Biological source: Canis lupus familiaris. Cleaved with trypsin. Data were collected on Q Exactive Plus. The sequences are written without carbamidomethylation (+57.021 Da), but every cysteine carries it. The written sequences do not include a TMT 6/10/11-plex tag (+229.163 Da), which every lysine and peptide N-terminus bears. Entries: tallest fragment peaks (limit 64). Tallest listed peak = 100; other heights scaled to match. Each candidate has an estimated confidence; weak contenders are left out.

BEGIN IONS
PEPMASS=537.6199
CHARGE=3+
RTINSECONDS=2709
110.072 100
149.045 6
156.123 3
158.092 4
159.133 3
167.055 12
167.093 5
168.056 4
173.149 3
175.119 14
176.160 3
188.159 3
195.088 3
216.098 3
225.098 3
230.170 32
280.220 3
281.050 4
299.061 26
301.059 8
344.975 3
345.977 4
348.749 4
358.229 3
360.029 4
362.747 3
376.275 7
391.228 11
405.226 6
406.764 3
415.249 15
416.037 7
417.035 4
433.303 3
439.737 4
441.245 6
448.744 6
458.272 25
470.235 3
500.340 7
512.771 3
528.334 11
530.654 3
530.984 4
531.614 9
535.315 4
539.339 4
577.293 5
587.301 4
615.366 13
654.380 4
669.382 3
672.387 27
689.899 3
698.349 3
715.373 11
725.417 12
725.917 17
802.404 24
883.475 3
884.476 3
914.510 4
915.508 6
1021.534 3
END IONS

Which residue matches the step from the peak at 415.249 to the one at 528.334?
With a residue mass of 113.084, leucine or isoleucine (L/I) matches the gap of 113.085.

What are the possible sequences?
GAGISGHSQEPSVR
Estimated confidence: 99%

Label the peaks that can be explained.
175.12	y1
458.27	y4
715.37	y6
802.40	y7
470.24	y8 2+
358.23	b2
415.25	b3
528.33	b4
615.37	b5
672.39	b6
405.23	b7 2+
448.74	b8 2+
512.77	b9 2+
577.29	b10 2+
158.09	y1-NH3
441.25	y4-NH3
698.35	y6-NH3
654.38	b6-H2O
439.74	b8-H2O 2+
500.34	a4
531.61	p-H2O 3+
167.09	internal GH-CO
195.09	internal GH
216.10	internal SQ
225.10	internal HS
110.07	immonium H
230.17	cleaved tag

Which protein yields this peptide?
G protein-coupled receptor 37 (GPR37, A0A8C0RKU2), residues 158 to 171.

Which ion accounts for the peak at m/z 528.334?
The peak at m/z 528.334 is assigned to b4, which represents the first 4 residues (GAGI), charge 1+.